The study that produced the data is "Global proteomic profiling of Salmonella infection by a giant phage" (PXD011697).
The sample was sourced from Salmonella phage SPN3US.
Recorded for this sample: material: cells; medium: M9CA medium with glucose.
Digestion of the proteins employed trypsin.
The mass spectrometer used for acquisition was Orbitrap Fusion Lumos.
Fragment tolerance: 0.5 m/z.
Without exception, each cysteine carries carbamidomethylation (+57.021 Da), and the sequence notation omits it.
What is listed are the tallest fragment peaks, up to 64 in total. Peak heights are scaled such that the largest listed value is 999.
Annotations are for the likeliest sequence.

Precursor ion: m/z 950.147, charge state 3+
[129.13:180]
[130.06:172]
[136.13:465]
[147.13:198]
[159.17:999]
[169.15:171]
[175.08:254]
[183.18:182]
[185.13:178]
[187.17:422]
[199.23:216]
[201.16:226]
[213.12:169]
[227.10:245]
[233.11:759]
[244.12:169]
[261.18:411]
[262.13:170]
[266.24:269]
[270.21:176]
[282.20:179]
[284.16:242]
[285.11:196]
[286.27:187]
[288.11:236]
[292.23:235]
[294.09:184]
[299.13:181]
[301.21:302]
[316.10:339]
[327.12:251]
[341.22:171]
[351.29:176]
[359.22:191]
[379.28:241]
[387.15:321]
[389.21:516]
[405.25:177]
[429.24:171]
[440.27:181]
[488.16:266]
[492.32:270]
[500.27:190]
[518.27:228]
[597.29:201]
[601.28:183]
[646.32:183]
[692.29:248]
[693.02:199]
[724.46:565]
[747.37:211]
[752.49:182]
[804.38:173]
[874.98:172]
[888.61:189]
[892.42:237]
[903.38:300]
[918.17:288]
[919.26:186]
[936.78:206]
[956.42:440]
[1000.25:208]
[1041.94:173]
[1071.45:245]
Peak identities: 147.13 (y1 +K), 518.27 (y6), 903.38 (y10), 1071.45 (y12 +PA), 692.29 (y22+++), 175.08 (b2 +SS), 405.25 (b4 +DD), 129.13 (y1-H2O), 244.12 (y2-H2O), 429.24 (y5-H2O), 500.27 (y6-H2O), 387.15 (b4-H2O)
Proposed peptides:
- SSDDRLTGVTSSNTVTRPAARASAGAGDK | 90%
Modified residues: none; Calculated mass: 2847.4071 Da; Bond coverage: 7 of 28; Neutral mass: 2847.419 Da; Order not shown by the fragments: R5-T7, G8-R17, P18-A19, A20-S23, A24-D28